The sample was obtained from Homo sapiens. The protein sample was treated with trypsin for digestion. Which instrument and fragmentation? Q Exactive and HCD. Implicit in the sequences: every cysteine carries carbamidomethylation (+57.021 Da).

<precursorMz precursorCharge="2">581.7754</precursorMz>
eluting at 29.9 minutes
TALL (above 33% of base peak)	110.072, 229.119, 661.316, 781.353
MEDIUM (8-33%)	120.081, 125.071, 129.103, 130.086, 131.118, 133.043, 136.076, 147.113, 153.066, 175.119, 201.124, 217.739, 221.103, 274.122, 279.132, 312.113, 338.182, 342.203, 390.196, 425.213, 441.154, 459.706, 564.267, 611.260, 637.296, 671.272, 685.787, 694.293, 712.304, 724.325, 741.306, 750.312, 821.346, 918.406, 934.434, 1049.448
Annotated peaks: 661.32 is y6, 229.12 is b2, 129.10 is y1-H2O, 821.35 is y7, 342.20 is b3, 201.12 is a2, 133.04 is C(cam) immonium, 564.27 is y5, 130.09 is y1-NH3, 934.43 is y8, 274.12 is y5-NH3(2+), 1049.45 is y9, 147.11 is y1
Leading candidate: LDLCPSDTNK
Match confidence: 99%
Not ruled out: none found
Modifications: only the fixed ones
Molecular formula: C47H79N13O19S
Intensity explained: 41%
Bond coverage: 6 of 9
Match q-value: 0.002
Protein match: Pre-mRNA-processing factor 19 (PRPF19, Q9UMS4)
Protein positions: 227-236
Measured neutral mass: 1161.536 Da
Termini: one end was not made by the enzyme